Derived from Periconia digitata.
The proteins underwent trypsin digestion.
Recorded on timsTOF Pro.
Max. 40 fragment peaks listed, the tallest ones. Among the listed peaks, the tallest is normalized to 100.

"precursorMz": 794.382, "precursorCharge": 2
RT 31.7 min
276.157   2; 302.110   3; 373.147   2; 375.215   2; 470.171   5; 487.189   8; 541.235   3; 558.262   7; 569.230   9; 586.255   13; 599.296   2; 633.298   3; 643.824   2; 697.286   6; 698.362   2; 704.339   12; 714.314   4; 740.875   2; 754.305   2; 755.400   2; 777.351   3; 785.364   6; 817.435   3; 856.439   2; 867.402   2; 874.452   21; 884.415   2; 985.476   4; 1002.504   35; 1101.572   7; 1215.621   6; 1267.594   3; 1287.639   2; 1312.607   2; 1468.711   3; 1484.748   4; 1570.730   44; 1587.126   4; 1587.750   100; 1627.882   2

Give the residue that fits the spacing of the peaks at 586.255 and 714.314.
The residue matching the gap of 128.059 is glutamine (Q), residue mass 128.059.

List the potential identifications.
1. WDANVQGLAEEVEK, 99%

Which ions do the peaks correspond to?
276.157 [y2] | 375.215 [y3] | 633.298 [y5] | 704.339 [y6] | 817.435 [y7] | 874.452 [y8] | 1002.504 [y9] | 1101.572 [y10] | 1215.621 [y11] | 643.824 [y12^2] | 302.110 [b2] | 373.147 [b3] | 487.189 [b4] | 586.255 [b5] | 714.314 [b6] | 884.415 [b8] | 1312.607 [b12] | 856.439 [y8-H2O] | 985.476 [y9-NH3] | 599.296 [y11-H2O^2] | 470.171 [b4-NH3] | 569.230 [b5-NH3] | 697.286 [b6-NH3] | 754.305 [b7-NH3] | 867.402 [b8-NH3] | 558.262 [a5] | 785.364 [parent-H2O^2] | 1587.750 [parent]

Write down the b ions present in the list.
b2, b3, b4, b5, b6, b8 and b12.

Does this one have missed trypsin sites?
None were missed.